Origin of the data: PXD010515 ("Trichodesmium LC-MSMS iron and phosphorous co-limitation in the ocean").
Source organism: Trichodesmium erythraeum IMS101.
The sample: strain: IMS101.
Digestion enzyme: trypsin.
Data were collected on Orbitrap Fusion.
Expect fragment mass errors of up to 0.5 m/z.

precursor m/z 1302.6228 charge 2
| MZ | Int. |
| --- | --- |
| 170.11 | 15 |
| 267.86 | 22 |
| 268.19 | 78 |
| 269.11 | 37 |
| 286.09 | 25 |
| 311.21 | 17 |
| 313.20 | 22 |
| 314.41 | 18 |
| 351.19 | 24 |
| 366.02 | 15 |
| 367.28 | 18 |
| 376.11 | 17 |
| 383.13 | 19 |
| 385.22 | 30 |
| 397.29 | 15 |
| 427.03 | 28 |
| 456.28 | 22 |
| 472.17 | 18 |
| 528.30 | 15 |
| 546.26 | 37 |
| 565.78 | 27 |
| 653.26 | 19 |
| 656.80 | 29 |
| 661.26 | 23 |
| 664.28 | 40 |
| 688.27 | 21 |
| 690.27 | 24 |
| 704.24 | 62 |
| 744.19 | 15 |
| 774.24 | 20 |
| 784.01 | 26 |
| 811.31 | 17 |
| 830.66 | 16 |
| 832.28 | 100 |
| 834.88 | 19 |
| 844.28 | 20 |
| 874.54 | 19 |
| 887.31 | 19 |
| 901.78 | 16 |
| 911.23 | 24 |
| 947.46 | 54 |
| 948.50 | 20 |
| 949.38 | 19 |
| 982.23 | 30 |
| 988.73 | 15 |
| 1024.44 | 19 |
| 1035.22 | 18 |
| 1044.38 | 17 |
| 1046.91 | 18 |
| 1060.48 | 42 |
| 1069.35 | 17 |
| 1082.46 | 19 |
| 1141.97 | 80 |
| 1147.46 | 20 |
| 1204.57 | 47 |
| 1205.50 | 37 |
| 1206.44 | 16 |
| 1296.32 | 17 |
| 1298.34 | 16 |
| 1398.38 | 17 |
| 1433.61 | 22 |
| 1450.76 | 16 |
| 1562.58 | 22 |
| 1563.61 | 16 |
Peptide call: ATIVVNTLDDENDGSLDQGTGNSLR (confidence 90%)
PTMs: none; Elemental formula: C105H174N32O45; Precursor error: -0.0 ppm; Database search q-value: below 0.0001; Protein: Periplasmic protein TonB links inner and outer membranes-like (Tery_2593, Q111N4); Residues: 2-26
Annotation: 268.19 (b3-H2O) | 286.09 (b3) | 367.28 (b4-H2O) | 385.22 (b4) | 456.28 (a5) | 472.17 (y4-NH3) | 528.30 (y5-H2O) | 546.26 (y5) | 704.24 (y7) | 832.28 (y8) | 947.46 (y9) | 948.50 (y9 iso1) | 1024.44 (b10-H2O) | 1060.48 (y10) | 1147.46 (y11) | 1204.57 (y12) | 1205.50 (y12 iso1) | 1433.61 (y14) | 1562.58 (y15) | 1563.61 (y15 iso1)